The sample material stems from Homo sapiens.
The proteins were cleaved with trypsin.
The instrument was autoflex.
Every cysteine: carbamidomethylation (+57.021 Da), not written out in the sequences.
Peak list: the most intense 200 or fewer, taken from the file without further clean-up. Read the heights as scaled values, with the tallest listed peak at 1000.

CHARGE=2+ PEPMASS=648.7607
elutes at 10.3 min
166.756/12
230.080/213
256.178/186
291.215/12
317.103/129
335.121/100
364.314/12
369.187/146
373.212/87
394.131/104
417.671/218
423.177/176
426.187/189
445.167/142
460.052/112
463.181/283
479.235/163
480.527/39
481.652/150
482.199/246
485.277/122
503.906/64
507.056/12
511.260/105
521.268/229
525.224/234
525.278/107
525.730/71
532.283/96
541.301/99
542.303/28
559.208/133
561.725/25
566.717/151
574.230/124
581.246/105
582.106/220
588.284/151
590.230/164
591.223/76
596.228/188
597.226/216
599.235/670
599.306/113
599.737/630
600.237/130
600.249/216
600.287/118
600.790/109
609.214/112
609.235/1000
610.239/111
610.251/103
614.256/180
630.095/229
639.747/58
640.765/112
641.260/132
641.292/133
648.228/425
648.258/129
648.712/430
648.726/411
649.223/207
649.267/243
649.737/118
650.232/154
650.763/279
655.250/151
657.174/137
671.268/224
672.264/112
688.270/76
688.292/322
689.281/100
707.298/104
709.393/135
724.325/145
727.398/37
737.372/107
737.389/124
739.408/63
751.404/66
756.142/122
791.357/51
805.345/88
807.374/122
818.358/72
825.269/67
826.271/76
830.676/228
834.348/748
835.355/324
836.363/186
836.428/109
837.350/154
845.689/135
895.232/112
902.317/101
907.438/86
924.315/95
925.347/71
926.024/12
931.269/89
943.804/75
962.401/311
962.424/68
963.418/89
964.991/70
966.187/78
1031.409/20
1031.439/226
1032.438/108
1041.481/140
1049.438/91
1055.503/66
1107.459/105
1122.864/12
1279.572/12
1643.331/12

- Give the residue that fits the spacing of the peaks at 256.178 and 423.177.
  The distance between the peaks is 166.999, which fits the residue mass of serine (S) with phosphorylation, 166.998.

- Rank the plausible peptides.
  #1 RVS(ph)GEPQQSGDG [98%]

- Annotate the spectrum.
  230.080 -> y(3)-H2O, 256.178 -> b(2), 317.103 -> y(4)-H2O, 335.121 -> y(4), 417.671 -> b(7)²⁺, 423.177 -> b(3), 445.167 -> y(5)-H2O, 463.181 -> y(5), 511.260 -> b(5)-H3PO4, 525.224 -> b(9)²⁺, 525.730 -> b(9)²⁺+i, 581.246 -> a(5), 591.223 -> b(5)-H2O, 609.235 -> b(5), 610.239 -> b(5)+i, 639.747 -> precursor-H2O²⁺, 671.268 -> y(7)-NH3, 688.270 -> b(6)-H2O, 688.292 -> y(7), 834.348 -> b(7), 835.355 -> b(7)+i, 836.363 -> b(7)+2i, 962.401 -> b(8), 1031.439 -> b(9)-H2O, 1032.438 -> b(9)-H2O+i, 1049.438 -> b(9)

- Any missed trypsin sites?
  No cut occurred after R1, so the count is 1.

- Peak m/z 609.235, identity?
  What appears at m/z 609.235 is b(5), namely the first 5 residues (RVSGE), charge 1+.